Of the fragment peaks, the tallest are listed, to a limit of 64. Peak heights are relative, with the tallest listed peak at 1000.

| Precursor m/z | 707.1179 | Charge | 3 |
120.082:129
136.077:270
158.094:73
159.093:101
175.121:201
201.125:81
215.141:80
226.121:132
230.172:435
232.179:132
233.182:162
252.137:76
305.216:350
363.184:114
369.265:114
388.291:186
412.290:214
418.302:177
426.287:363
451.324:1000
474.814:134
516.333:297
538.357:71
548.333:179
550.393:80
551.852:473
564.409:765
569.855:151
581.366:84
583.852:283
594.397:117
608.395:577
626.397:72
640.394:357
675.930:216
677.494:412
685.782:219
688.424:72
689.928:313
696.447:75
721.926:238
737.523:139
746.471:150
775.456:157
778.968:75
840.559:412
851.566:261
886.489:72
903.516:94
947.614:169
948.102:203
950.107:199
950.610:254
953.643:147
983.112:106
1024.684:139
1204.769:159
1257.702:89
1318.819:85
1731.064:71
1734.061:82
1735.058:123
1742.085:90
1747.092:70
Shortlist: {"(+304.21)-K(+304.21)NPM(+15.99)ALYILK(+304.21)": "99%"}
Elemental formula: C80[13C]21H170N16[15N]6O23S; Precursor error: +12.4 ppm; Explained intensity: 47%; Bonds covered: 9 of 9; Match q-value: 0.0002; Source protein: Hepatic and glial cell adhesion molecule (Hepacam, Q640R3)
Annotated peaks: 451.324 is y1 | 564.409 is y2 | 677.494 is y3 | 840.559 is y4 | 426.287 is b2++ | 640.394 is b6++ | 305.216 is intact tag | 583.852 is b5++ | 136.077 is Y immonium | 851.566 is b2 | 721.926 is b7++ | 685.782 is precursor-CH4SO+++ | 548.333 is b4++ | 1204.769 is y8-CH4SO | 953.643 is y5 | 1024.684 is y6 | 737.523 is b1 | 474.814 is b3++ | 369.265 is b1++ | 1318.819 is y9-CH4SO

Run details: The sample originates from Mus musculus. Recorded for this sample: run type: fraction series; material: neocortex; fraction: basic pH fraction 42. Proteins were subjected to digestion with trypsin. Fragmentation: HCD; instrument: Orbitrap Exploris 480.